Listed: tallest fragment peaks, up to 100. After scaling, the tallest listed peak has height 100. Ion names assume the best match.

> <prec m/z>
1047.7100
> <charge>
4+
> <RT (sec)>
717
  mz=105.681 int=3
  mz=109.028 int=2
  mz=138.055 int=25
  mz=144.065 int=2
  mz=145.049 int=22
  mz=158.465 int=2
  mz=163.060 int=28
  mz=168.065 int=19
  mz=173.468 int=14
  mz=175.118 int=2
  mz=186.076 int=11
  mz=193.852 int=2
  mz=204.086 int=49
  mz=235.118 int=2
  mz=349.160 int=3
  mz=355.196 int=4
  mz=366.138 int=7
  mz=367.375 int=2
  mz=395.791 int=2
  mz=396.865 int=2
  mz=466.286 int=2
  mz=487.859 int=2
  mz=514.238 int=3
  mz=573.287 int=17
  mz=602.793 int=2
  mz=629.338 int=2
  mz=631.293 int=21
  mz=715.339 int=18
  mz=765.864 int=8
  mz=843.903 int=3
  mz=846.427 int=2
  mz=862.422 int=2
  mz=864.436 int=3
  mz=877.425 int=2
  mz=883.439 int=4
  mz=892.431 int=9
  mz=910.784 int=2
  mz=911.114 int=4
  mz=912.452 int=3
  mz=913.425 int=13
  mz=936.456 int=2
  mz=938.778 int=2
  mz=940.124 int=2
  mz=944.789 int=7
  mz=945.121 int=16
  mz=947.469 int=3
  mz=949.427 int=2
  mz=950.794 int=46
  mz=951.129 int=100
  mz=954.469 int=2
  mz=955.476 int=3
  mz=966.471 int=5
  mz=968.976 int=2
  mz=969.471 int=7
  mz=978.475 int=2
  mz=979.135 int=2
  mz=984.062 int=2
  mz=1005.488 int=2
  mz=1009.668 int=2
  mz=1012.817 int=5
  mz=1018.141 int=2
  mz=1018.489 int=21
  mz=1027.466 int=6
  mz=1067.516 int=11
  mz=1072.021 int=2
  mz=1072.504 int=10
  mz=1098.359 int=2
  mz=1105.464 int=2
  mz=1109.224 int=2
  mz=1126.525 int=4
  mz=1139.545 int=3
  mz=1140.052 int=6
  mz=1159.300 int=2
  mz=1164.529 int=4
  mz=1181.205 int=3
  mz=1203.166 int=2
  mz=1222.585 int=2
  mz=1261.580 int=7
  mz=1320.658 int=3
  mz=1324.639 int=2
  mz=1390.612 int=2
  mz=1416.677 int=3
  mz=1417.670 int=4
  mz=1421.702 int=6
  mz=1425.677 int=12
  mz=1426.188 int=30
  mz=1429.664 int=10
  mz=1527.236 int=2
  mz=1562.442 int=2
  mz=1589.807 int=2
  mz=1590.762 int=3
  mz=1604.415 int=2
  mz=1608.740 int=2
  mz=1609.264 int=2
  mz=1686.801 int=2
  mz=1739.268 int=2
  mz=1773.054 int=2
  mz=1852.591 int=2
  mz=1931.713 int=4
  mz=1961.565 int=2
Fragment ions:
m/z 175.118: y1
m/z 573.287: y4
m/z 913.425: y7
m/z 1027.466: y8
m/z 514.238: y8^2
m/z 1164.529: y9
m/z 1261.580: y10
m/z 631.293: y10^2
m/z 1429.664: y12
m/z 715.339: y12^2
m/z 765.864: y13^2
m/z 1686.801: y15
m/z 843.903: y15^2
m/z 892.431: y16^2
m/z 864.436: b6
m/z 846.427: b6-H2O
m/z 138.055: HexNAc fragment
m/z 144.065: HexNAc fragment
m/z 168.065: HexNAc-2H2O
m/z 186.076: HexNAc-H2O
m/z 204.086: HexNAc
m/z 366.138: HexHexNAc
m/z 950.794: Y1^3
m/z 1018.489: Y2^3
m/z 1072.504: Y3^3
m/z 1126.525: Y4^3
m/z 1425.677: Y1^2
m/z 1527.236: Y2^2
m/z 235.118: internal-PH
m/z 349.160: internal-PHN
m/z 355.196: internal-TPGV
m/z 951.129: Y1^3+i
m/z 1426.188: Y1^2+i
ID: (tmt)-GN(HexNAc2Hex7)FTNTPGVTPAPHNPQDHFNR, probability 90%
Monoisotopic mass: 4186.8175 Da
Matched intensity: 65%
Source protein: Uncharacterized protein (CTHT_0064040, G0SEK2)
Precursor neutral mass: 4186.811 Da
Residues whose order the peaks leave open: G1-T6, G8-V9, P11-A12, P16-D18, H19-N21

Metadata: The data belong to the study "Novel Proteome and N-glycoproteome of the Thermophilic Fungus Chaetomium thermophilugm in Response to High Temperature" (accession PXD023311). The sample was sourced from Thermochaetoides thermophila. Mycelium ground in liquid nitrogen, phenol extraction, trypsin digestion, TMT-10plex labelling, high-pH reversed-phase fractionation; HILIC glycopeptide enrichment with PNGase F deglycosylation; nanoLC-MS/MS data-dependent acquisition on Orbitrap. The sample: strain: CGMCC 3.17990; material: mycelium; medium: CCM medium; time: 3 days growth; temperature: 30, 50 and 55 °C mixed in one TMT set; fraction: 5. The proteins were cleaved with trypsin. Fragmentation: HCD; instrument: Q Exactive Plus.